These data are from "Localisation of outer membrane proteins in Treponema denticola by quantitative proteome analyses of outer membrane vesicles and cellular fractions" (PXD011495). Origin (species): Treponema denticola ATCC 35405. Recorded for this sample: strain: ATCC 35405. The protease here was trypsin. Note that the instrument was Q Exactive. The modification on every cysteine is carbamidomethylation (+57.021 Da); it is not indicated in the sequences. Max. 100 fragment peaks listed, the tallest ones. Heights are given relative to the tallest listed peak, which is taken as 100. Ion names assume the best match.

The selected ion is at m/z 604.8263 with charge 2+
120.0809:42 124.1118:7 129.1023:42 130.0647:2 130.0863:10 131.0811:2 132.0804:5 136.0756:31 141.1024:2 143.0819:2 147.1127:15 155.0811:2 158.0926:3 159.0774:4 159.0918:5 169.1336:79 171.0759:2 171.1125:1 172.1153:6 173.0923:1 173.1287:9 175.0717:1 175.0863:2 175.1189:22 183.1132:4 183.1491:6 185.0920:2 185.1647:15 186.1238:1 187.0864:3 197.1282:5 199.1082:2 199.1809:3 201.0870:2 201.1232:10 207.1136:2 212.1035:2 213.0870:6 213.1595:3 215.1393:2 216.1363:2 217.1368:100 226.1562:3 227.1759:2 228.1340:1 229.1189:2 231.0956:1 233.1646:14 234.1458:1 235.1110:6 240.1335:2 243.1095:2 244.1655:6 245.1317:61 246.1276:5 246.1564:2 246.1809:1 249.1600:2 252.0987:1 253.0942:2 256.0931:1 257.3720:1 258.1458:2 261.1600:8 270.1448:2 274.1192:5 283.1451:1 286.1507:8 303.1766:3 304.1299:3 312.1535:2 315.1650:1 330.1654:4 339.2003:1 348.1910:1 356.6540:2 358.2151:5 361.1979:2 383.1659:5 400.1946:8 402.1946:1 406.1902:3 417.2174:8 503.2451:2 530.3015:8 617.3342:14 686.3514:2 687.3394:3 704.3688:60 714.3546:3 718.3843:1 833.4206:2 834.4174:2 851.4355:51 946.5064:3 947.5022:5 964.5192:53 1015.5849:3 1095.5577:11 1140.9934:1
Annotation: 175.1189 is y1 +R, 303.1766 is y2 +Q, 417.2174 is y3 +N, 530.3015 is y4 +L, 617.3342 is y5 +S, 704.3688 is y6 +S, 851.4355 is y7 +F, 964.5192 is y8 +L, 1095.5577 is y9 +M, 245.1317 is b2 +IM, 358.2151 is b3 +L, 158.0926 is y1-NH3, 286.1507 is y2-NH3, 400.1946 is y3-NH3, 686.3514 is y6-H2O, 687.3394 is y6-NH3, 833.4206 is y7-H2O, 946.5064 is y8-H2O, 947.5022 is y8-NH3, 217.1368 is a2, 173.1287 is int(SL-CO), 175.0717 is int(SS), 183.1132 is int(SL-H2O), 201.1232 is int(SL), 228.1340 is int(LN), 233.1646 is int(LF-CO), 243.1095 is int(NQ), 261.1600 is int(LF), 315.1650 is int(SLN), 348.1910 is int(LFS), 402.1946 is int(SSLN), 120.0809 is immonium F
Likeliest peptide: IMLFSSLNQR (prob. 99%)
PTMs: none
Monoisotopic mass: 1207.6383 Da
Precursor error: -0.2 ppm
Share of listed intensity explained: 60%
Bond coverage: 9 of 9
Protein: ABC transporter, ATP-binding protein (TDE_0182, Q73RA9)
Protein's organism: Treponema denticola
Observed mass: 1207.638 Da
Residues the ladder does not order: none